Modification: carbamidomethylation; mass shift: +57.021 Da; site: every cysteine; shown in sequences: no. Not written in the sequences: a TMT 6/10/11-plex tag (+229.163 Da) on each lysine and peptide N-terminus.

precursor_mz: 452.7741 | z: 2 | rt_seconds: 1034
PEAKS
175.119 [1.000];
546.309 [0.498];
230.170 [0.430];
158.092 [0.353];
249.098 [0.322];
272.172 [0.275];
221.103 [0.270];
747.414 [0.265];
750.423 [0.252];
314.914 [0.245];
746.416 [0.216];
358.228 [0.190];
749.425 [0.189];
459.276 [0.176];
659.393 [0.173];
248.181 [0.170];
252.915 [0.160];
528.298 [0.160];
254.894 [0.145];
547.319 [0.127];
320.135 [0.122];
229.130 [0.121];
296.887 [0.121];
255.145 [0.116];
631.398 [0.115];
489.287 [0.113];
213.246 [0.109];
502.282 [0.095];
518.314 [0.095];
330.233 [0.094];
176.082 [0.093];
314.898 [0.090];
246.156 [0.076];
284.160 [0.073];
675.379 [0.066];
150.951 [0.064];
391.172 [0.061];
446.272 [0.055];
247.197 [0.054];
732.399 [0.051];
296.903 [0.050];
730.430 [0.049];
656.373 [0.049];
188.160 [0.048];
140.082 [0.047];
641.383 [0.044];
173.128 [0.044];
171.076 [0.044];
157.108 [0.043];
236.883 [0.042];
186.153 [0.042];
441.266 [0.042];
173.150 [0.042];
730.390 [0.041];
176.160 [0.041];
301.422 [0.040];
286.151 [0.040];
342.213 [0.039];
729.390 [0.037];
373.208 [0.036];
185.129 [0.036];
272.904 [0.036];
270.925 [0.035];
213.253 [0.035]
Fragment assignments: [(175.119, "y1 +R"), (246.156, "y2 +A"), (446.272, "y4 +VT"), (459.276, "b3 +ATG"), (659.393, "b5 +VT"), (730.430, "b6 +A"), (157.108, "y1-H2O"), (158.092, "y1-NH3"), (229.130, "y2-NH3"), (441.266, "b3-H2O"), (641.383, "b5-H2O"), (631.398, "a5"), (230.170, "intact tag")]
Possible sequences:
- ATGVTAR | likely, 65%
- AGTVTAR | long shot, 15%
- none of these | long shot, 20%
Observed mass: 903.534 Da

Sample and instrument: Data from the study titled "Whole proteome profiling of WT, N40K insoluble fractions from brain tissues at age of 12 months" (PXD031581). The sample was obtained from Mus musculus. Experimental condition: run type: fraction series; material: hippocampus; time: 12 months of age; extract: RIPA-insoluble fraction (8 M urea, 2% SDS); tmt mix: wild type and N40K transgenic; fraction: 33. Proteolysis was carried out with trypsin. These are HCD spectra acquired on Q Exactive HF.